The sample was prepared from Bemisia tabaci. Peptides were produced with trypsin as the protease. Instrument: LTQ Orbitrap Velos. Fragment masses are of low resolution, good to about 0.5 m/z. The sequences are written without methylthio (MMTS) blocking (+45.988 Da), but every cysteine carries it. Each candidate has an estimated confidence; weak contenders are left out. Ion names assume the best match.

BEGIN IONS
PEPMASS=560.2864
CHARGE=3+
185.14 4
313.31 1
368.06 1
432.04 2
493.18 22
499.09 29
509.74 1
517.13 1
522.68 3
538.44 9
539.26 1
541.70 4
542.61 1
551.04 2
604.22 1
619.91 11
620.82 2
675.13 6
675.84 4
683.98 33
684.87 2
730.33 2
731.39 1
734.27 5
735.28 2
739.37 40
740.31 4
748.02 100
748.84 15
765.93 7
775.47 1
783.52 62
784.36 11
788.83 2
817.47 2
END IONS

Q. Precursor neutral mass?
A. In daltons, 1677.837, from (m/z − 1.00728) × 3.

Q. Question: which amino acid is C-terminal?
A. Lysine (K)

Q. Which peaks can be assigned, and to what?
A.
734.27: y6
432.04: y7^2+ +K
538.44: y10^2+ +GGV
619.91: y11^2+ +Y
683.98: y12^2+ +Q
748.02: y13^2+ +Q
499.09: y13^3+
783.52: y14^2+ +A
522.68: y14^3+
185.14: b2 +IA
817.47: b8
493.18: y13-H2O^3+
735.28: y6 13C

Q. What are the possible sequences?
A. IAQQYGGVKPEEMTK
Certainty: 0.99
Other candidates: none

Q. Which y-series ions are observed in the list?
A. y6, y7, y10, y11, y12, y13 and y14.

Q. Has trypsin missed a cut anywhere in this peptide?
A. None present.